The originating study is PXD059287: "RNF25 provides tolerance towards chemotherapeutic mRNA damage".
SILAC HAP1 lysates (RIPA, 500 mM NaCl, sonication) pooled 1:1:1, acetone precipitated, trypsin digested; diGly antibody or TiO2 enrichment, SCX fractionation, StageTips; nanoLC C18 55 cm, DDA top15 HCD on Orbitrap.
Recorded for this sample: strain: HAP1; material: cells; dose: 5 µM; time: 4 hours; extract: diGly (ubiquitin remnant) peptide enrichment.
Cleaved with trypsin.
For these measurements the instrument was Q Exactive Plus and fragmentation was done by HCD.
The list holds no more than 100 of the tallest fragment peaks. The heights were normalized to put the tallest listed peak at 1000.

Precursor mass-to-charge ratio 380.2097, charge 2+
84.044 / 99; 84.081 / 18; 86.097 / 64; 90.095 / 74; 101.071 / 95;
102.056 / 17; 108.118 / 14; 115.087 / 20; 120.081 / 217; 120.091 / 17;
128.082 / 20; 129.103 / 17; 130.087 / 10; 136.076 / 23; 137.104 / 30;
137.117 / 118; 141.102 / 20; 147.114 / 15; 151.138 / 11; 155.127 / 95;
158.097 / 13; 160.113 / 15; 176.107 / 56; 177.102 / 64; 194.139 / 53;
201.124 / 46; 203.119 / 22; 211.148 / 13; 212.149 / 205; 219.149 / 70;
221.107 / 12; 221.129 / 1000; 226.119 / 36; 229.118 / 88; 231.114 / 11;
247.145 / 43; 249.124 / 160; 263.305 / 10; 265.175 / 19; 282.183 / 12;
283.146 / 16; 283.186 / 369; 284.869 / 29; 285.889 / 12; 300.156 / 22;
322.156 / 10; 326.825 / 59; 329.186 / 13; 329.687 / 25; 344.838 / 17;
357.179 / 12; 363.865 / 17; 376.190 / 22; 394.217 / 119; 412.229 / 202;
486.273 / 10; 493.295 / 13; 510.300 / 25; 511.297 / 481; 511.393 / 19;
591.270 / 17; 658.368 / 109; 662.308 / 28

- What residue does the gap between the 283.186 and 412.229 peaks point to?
  The interval measures 129.043 and matches glutamate (E), residue mass 129.043.

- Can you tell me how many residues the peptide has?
  7 residues long.

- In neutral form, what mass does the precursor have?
  758.405 Da, i.e. (m/z − 1.00728) × 2.

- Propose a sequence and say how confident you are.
  TFVEAGK(+8) - 0.99

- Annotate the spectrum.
  Imm-E-H2O (84.044); Imm-E (102.056); Imm-F (120.081); y(1)-H2O (137.117); y(1) (155.127); y(2)-H2O (194.139); internal VE-CO (201.124); y(2) (212.149); a(2) (221.129); internal VE (229.118); b(2)-H2O (231.114); y(5)-H2O++ (247.145); b(2) (249.124); y(3)-H2O (265.175); y(3) (283.186); internal VEA (300.156); y(6)++ (329.687); internal VEAG (357.179); internal FVE (376.190); y(4)-H2O (394.217); y(4) (412.229); y(5) (511.297); y(6) (658.368)

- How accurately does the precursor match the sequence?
  The m/z should be 380.2100 in theory, so the error is -0.7 ppm.

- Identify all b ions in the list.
  b2.

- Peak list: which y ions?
  y1, y2, y3, y4, y5 and y6.